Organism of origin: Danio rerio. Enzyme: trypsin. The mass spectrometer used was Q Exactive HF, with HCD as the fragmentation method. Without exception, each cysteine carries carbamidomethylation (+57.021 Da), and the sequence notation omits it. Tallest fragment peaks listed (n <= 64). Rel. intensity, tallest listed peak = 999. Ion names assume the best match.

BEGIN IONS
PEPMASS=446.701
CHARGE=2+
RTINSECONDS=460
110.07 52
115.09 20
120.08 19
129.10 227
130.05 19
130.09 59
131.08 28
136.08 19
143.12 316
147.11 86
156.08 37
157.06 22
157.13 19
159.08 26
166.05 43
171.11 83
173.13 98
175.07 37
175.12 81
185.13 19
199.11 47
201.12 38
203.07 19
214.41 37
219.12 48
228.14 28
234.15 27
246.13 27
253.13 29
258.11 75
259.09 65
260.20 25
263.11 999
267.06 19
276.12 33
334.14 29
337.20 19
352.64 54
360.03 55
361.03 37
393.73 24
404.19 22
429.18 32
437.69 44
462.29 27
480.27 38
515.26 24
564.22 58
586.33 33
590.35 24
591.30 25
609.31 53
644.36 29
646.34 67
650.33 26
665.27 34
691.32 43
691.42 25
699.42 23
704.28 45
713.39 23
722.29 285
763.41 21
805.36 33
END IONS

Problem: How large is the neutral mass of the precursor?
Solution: 891.387 Da. Working: subtract the proton mass 1.00728 from the m/z, then multiply by 2.

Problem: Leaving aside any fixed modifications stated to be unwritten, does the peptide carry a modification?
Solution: No, there is none to report.

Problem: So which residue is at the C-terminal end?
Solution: Arginine [R].

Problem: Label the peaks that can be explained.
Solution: 175.12 is y1; 404.19 is y3; 564.22 is y4; 665.27 is y5; 722.29 is y6; 171.11 is b2; 228.14 is b3; 704.28 is y6-H2O; 352.64 is y6-H2O++; 143.12 is a2; 437.69 is parent-H2O++

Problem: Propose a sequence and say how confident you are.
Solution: GIGTCNDR - 0.98

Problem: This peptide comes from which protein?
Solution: Intelectin-1 isoform X1 (itln1, A0AC58JFF1), residues 198 to 205.

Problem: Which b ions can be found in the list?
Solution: b2 and b3.

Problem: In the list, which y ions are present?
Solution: y1, y3, y4, y5 and y6.

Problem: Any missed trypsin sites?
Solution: No missed sites.